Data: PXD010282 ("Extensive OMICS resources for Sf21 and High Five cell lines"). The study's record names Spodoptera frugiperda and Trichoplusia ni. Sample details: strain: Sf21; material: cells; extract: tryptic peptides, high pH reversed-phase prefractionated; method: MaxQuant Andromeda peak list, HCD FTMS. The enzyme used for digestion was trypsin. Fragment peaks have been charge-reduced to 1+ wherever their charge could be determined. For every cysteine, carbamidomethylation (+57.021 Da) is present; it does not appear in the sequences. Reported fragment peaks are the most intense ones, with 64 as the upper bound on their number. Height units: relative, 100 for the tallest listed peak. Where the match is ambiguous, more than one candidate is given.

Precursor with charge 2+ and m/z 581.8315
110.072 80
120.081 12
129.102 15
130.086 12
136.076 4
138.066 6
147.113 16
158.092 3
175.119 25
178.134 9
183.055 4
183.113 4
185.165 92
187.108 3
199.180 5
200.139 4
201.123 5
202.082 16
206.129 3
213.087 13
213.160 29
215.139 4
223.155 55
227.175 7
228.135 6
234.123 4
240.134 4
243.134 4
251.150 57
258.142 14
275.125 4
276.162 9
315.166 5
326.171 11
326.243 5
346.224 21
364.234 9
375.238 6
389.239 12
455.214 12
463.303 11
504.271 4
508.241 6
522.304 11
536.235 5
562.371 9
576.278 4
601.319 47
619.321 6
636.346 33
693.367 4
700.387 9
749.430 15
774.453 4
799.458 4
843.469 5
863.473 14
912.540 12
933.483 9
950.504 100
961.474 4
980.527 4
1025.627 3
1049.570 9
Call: LVSNINFVTR
Estimated probability: 99%
Chemical formula: C52H87N15O15
Precursor error: -1.9 ppm
Measured neutral mass: 1161.648 Da
Assignments: 950.504 [y8], 185.165 [a2], 636.346 [y5], 213.160 [b2], 175.119 [y1], 749.430 [y6], 863.473 [y7], 120.081 [F immonium], 522.304 [y4], 1049.570 [y9], 933.483 [y8-NH3], 375.238 [y3], 619.321 [y5-NH3], 315.166 [int. SNI], 158.092 [y1-NH3]